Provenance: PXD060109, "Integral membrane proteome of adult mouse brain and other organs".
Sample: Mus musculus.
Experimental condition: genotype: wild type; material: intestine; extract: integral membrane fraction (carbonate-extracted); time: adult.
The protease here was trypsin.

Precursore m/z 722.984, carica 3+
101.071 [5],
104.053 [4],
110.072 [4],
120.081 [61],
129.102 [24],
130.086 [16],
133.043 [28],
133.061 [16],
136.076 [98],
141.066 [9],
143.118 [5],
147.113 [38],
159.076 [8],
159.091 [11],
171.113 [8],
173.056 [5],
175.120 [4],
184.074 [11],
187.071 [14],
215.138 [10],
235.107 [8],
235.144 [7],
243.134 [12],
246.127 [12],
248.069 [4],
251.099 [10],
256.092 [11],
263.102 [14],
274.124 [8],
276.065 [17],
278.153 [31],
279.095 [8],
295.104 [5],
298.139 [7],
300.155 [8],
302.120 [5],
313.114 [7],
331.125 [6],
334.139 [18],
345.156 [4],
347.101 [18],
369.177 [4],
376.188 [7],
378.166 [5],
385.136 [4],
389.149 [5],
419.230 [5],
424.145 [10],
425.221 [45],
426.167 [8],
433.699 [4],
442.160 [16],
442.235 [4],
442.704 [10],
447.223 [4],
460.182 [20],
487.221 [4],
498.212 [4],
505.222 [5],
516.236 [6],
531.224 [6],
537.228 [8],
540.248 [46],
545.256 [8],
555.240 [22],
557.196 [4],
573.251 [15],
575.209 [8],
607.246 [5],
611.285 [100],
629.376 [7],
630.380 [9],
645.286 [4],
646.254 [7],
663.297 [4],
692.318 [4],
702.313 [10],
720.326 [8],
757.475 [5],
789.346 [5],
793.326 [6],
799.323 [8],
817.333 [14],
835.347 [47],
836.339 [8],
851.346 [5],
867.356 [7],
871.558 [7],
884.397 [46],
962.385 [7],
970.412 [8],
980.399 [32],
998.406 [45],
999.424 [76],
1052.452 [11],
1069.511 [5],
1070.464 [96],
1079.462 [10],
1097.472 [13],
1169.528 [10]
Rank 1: GN[Deamidated]GTELFDYVADC[Carbamidomethyl]LADFMK (confident)
PTMs: deamidation on N2 and carbamidomethylation on C13; Monoisotopic mass: 2165.9286 Da; Explained intensity: 82%; Cleavages seen: 14 of 18; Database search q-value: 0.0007; Source protein: Hexokinase HKDC1 (Hkdc1, Q91W97); Position in protein: 121-139
Interpreted peaks: y1 (147.11), y2 (278.15), y3 (425.22), y4 (540.25), y5 (611.29), y7 (884.40), y7^2+ (442.70), y8 (999.42), y9 (1070.46), y10 (1169.53), b2 (173.06), b4 (331.13), b6 (573.25), b7 (720.33), b8 (835.35), b9 (998.41), b10 (1097.47), y1-H2O (129.10), y1-NH3 (130.09), y7-H2O^2+ (433.70), y9-H2O (1052.45), b4-H2O (313.11), b5-H2O (442.16), b6-H2O (555.24), b7-H2O (702.31), b8-H2O (817.33), b9-H2O (980.40), b10-H2O (1079.46), a6 (545.26), a9 (970.41), internal-GT-H2O (141.07), internal-VA-CO (143.12), internal-GT (159.08), internal-VA (171.11), internal-AD (187.07), internal-EL-CO (215.14), internal-FD-CO (235.11), internal-EL (243.13), internal-C[Carbamidomethyl]L-CO (246.13), internal-DC[Carbamidomethyl]-CO (248.07), internal-FD (263.10), internal-C[Carbamidomethyl]L (274.12), internal-DC[Carbamidomethyl] (276.07), internal-DY (279.10), internal-LAD (300.16), internal-ADF (334.14), internal-C[Carbamidomethyl]LA (345.16), internal-ADC[Carbamidomethyl] (347.10), internal-LFD (376.19), internal-DYV (378.17), internal-DC[Carbamidomethyl]L (389.15), internal-FDY (426.17), internal-LADF (447.22), internal-ADC[Carbamidomethyl]L (460.18), immonium M (104.05), immonium F (120.08), immonium C(cam) (133.04), immonium Y (136.08)